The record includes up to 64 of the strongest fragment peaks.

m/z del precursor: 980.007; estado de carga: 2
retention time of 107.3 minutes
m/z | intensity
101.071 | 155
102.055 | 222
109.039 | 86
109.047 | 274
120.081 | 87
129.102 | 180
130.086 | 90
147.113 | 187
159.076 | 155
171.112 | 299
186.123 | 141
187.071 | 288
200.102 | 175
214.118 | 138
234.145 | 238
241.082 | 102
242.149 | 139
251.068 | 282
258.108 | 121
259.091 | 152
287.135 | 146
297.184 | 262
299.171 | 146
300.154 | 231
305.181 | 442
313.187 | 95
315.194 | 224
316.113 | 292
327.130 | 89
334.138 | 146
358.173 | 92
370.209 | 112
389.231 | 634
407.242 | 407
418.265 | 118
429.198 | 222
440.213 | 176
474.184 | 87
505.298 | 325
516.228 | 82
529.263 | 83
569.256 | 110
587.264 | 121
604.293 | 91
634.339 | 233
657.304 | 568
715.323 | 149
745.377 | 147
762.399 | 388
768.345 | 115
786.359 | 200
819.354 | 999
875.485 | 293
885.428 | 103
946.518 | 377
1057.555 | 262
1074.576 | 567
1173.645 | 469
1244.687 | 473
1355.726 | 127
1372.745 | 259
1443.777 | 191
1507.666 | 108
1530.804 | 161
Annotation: 147.113 y(1); 234.145 y(2); 305.181 y(3); 418.265 y(4); 505.298 y(5); 634.339 y(6); 762.399 y(7); 875.485 y(8); 946.518 y(9); 1074.576 y(10); 1173.645 y(11); 1244.687 y(12); 1372.745 y(13); 1443.777 y(14); 1530.804 y(15); 171.112 b(2); 300.154 b(3); 429.198 b(4); 516.228 b(5); 587.264 b(6); 715.323 b(7); 786.359 b(8); 885.428 b(9); 129.102 y(1)-H2O; 130.086 y(1)-NH3; 745.377 y(7)-NH3; 1057.555 y(10)-NH3; 1355.726 y(13)-NH3; 569.256 b(6)-H2O; 768.345 b(8)-H2O; 159.076 internal SA; 187.071 internal GE; 200.102 internal AQ; 241.082 internal EE-H2O; 242.149 internal IQ; 258.108 internal QE; 259.091 internal EE; 287.135 internal SAQ; 299.171 internal QAV; 313.187 internal QAI; 316.113 internal GEE; 358.173 internal SAQA; 370.209 internal AQAV; 101.071 Q immonium; 102.055 E immonium
Possible sequences:
  LGEESAQAVQAIQESIASK (0.99)
Molecular formula: C82H139N23O32
Calculated monoisotopic mass: 1957.9956 Da
Protein match: V-type proton ATPase subunit G (D9Q98_008603, A0A9D4YUD8)
Observed mass: 1957.999 Da
Stretches of unproven order: L1-G2

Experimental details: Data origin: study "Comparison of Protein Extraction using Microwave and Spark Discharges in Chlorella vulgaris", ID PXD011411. The sample analysed here came from Chlorella vulgaris. Conditions of this sample: material: whole cells; treatment: spark discharge; extract: pellet; time: directly processed. Protease for the digest: trypsin. These are HCD spectra acquired on Q Exactive.